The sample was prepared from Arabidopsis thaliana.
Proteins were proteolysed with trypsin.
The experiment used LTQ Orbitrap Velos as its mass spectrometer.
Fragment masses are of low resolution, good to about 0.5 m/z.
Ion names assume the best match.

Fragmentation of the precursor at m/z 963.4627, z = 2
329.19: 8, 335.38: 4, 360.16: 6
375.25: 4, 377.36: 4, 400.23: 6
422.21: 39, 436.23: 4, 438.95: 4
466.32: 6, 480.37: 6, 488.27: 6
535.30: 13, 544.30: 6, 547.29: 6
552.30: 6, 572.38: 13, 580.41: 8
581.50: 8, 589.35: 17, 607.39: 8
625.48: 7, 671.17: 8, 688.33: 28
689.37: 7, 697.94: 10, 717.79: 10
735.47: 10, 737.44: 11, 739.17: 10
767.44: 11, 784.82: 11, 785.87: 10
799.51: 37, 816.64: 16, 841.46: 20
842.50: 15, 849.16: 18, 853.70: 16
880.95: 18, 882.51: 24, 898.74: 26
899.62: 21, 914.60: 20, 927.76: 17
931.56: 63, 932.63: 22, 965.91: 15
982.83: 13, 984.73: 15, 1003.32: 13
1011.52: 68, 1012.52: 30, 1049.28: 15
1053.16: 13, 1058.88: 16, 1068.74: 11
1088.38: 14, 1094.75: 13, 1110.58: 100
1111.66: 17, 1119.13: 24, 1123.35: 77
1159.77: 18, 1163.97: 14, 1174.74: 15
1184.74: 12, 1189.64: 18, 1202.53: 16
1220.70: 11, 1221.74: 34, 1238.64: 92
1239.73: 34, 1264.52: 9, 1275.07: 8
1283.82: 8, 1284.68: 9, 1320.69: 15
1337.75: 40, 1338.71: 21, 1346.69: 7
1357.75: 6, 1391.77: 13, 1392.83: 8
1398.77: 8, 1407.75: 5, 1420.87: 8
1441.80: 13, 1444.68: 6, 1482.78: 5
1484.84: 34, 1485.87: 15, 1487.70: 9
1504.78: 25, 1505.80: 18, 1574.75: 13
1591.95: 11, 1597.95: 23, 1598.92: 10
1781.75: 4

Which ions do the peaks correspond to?
- y3+, 335.38
- y4+, 422.21
- y5+, 535.30
- y7+, 735.47
- y8+, 882.51
- y9+, 1011.52
- y10+, 1110.58
- y11+, 1238.64
- y12+, 1337.75
- y13+, 1484.84
- y14+, 1597.95
- y15++, 849.16
- b3+, 329.19
- b5+, 589.35
- b6+, 688.33
- b12+, 1391.77
- b13+, 1504.78
- b5-NH3+, 572.38
- b13-NH3+, 1487.70
- b14-NH3+, 1574.75
- y14++ or b7-NH3+, 799.51
- b11+ or y12-NH3+, 1320.69
- b6+ isotope, 689.37
- y9+ isotope, 1012.52
- y10+ isotope, 1111.66
- y11+ isotope, 1239.73
- y12+ isotope, 1338.71
- b12+ isotope, 1392.83
- y13+ isotope, 1485.87
- b13+ isotope, 1505.80
- y14+ isotope, 1598.92

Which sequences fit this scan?
NDVLM[Oxidation]VQVEM[Oxidation]EAISSTK
Estimated confidence: 99%
Alternatives: nothing close

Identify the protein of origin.
MATH domain-containing protein (At3g20370, A0A384KW99), residues 359 to 375 (shared; other genes: 1).

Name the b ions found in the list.
b3, b5, b6, b12 and b13.

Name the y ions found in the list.
y3, y4, y5, y7, y8, y9, y10, y11, y12, y13, y14 and y15.

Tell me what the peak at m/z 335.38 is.
For m/z 335.38, the assignment is y3+: the last 3 residues (STK), charge 1+.